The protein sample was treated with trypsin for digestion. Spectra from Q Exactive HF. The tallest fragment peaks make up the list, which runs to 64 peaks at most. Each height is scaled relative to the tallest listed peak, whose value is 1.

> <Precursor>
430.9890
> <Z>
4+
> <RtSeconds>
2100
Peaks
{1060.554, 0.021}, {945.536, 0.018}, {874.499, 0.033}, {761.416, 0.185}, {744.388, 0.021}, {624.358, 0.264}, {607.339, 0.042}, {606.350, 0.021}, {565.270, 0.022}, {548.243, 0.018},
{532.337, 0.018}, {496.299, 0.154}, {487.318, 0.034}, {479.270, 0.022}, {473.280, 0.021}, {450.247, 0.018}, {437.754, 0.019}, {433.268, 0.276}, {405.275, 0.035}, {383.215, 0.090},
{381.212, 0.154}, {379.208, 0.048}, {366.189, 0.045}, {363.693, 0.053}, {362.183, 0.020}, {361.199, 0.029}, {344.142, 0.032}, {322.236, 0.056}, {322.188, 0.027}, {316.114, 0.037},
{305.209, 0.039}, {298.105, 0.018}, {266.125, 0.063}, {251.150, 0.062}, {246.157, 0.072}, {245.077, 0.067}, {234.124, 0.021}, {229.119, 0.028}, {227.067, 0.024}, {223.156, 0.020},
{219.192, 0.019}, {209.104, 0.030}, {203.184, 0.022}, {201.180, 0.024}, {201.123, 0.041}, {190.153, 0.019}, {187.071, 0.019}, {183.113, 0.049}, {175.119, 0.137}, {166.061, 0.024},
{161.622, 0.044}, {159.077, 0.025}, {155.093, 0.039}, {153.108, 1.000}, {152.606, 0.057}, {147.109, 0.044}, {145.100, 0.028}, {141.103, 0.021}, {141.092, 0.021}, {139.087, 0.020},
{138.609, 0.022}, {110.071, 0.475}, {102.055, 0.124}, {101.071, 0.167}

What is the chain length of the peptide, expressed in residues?
12 amino acid residues.

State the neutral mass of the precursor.
Multiplying (m/z − 1.00728) by 4 gives a neutral mass of 1719.927 Da.

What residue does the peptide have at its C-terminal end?
Arginine (R)

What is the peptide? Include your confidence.
[+304.2054]-QVEDALHQLHAR
How sure: 99%

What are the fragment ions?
{"y1": 175.119, "y2": 246.157, "y3": 383.215, "y4": 496.299, "y5": 624.358, "y6": 761.416, "y6^2+": 381.212, "y7": 874.499, "y7^2+": 437.754, "y8": 945.536, "y9": 1060.554, "b1": 433.268, "b2": 532.337, "y3-NH3": 366.189, "y4-NH3": 479.270, "y6-NH3": 744.388, "a1": 405.275, "internal DA-CO": 159.077, "internal DA": 187.071, "internal VE-CO": 201.123, "internal HA": 209.104, "internal LH-CO": 223.156, "internal ED-H2O": 227.067, "internal VE": 229.119, "internal ED": 245.077, "internal LH": 251.150, "internal HQ": 266.125, "internal EDA-H2O": 298.105, "internal EDA": 316.114, "internal ALH": 322.188, "internal LHQ": 379.208, "internal ALHQ": 450.247, "imm. Q": 101.071, "imm. E": 102.055, "imm. H": 110.071}

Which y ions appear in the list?
y1, y2, y3, y4, y5, y6, y7, y8 and y9.

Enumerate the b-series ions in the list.
b1 and b2.